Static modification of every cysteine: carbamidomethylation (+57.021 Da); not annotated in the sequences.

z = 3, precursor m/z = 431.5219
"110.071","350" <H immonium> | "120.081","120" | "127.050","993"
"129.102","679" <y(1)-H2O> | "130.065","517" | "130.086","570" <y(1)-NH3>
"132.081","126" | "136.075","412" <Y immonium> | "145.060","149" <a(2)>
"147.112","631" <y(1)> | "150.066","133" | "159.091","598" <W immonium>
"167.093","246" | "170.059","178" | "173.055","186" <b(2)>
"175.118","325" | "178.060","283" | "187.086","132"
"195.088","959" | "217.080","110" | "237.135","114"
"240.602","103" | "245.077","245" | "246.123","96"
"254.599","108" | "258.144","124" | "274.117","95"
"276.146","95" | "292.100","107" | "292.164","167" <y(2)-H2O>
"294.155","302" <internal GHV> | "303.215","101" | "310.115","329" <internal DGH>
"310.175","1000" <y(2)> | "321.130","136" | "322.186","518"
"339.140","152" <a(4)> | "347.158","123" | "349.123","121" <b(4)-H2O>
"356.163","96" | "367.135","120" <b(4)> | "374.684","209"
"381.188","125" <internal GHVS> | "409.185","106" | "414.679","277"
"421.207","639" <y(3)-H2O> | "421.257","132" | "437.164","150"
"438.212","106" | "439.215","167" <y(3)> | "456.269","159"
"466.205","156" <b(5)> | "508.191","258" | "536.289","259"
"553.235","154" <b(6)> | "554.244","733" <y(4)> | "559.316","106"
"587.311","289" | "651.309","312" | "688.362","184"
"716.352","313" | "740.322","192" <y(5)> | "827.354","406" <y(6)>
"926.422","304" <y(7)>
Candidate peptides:
1. GDGHVSWDEYK | 99%
PTMs: none | Explained intensity: 49% | Taxon: Homo sapiens | Precursor neutral mass: 1291.544 Da

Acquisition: The biological material was derived from Homo sapiens. Note that fragmentation was by HCD.